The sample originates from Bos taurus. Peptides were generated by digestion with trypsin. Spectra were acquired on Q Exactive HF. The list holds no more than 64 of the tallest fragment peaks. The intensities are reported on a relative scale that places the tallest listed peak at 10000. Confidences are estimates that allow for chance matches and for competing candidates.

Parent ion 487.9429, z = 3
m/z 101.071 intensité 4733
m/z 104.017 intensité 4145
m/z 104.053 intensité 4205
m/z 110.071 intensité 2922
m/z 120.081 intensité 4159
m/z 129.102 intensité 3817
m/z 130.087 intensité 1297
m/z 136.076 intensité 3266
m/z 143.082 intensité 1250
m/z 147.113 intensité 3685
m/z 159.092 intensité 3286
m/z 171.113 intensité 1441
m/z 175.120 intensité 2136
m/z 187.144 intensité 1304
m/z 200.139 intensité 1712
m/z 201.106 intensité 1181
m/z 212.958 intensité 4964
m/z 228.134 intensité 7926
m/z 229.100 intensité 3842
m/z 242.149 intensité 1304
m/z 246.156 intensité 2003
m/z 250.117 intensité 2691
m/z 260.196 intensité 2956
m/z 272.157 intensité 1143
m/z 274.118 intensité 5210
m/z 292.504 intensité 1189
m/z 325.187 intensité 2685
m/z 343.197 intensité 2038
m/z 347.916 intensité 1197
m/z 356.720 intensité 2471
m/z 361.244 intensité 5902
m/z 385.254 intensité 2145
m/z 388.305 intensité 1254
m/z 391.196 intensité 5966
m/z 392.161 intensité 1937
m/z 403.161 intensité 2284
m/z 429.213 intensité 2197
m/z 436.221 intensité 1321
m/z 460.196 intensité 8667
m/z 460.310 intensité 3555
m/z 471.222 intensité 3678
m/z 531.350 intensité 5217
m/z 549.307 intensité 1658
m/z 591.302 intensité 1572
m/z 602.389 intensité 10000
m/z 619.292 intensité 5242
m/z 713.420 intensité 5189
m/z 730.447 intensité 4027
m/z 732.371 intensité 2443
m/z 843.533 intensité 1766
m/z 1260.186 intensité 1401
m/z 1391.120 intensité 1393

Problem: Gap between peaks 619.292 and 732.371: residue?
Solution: The spacing comes out at 113.079. That corresponds to leucine or isoleucine (L/I), residue mass 113.084.

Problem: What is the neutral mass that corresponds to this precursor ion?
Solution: Neutral mass: 1460.807 Da; formula: (m/z − 1.00728) × 3.

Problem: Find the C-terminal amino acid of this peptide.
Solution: Lysine, written K.

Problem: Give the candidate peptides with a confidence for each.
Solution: INYPMLQAAVTLK 99%

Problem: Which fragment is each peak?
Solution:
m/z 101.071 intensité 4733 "Q immonium"
m/z 104.017 intensité 4145 "none"
m/z 104.053 intensité 4205 "M immonium"
m/z 110.071 intensité 2922 "none"
m/z 120.081 intensité 4159 "none"
m/z 129.102 intensité 3817 "y1-H2O"
m/z 130.087 intensité 1297 "y1-NH3"
m/z 136.076 intensité 3266 "Y immonium"
m/z 143.082 intensité 1250 "int. AA"
m/z 147.113 intensité 3685 "y1"
m/z 159.092 intensité 3286 "none"
m/z 171.113 intensité 1441 "int. AV"
m/z 175.120 intensité 2136 "none"
m/z 187.144 intensité 1304 "none"
m/z 200.139 intensité 1712 "a2"
m/z 201.106 intensité 1181 "int. PM-CO"
m/z 212.958 intensité 4964 "none"
m/z 228.134 intensité 7926 "b2"
m/z 229.100 intensité 3842 "int. PM"
m/z 242.149 intensité 1304 "int. LQ"
m/z 246.156 intensité 2003 "none"
m/z 250.117 intensité 2691 "none"
m/z 260.196 intensité 2956 "y2"
m/z 272.157 intensité 1143 "none"
m/z 274.118 intensité 5210 "none"
m/z 292.504 intensité 1189 "none"
m/z 325.187 intensité 2685 "none"
m/z 343.197 intensité 2038 "int. AAVT"
m/z 347.916 intensité 1197 "none"
m/z 356.720 intensité 2471 "y7-H2O++"
m/z 361.244 intensité 5902 "y3"
m/z 385.254 intensité 2145 "none"
m/z 388.305 intensité 1254 "none"
m/z 391.196 intensité 5966 "b3"
m/z 392.161 intensité 1937 "int. YPM"
m/z 403.161 intensité 2284 "none"
m/z 429.213 intensité 2197 "none"
m/z 436.221 intensité 1321 "none"
m/z 460.196 intensité 8667 "none"
m/z 460.310 intensité 3555 "y4"
m/z 471.222 intensité 3678 "b4-NH3"
m/z 531.350 intensité 5217 "y5"
m/z 549.307 intensité 1658 "none"
m/z 591.302 intensité 1572 "none"
m/z 602.389 intensité 10000 "y6"
m/z 619.292 intensité 5242 "b5"
m/z 713.420 intensité 5189 "y7-NH3"
m/z 730.447 intensité 4027 "y7"
m/z 732.371 intensité 2443 "b6"
m/z 843.533 intensité 1766 "y8"
m/z 1260.186 intensité 1401 "none"
m/z 1391.120 intensité 1393 "none"

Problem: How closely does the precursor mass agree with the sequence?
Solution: Theory gives m/z 487.9427; the error is then +0.5 ppm.

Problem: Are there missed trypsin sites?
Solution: No, none.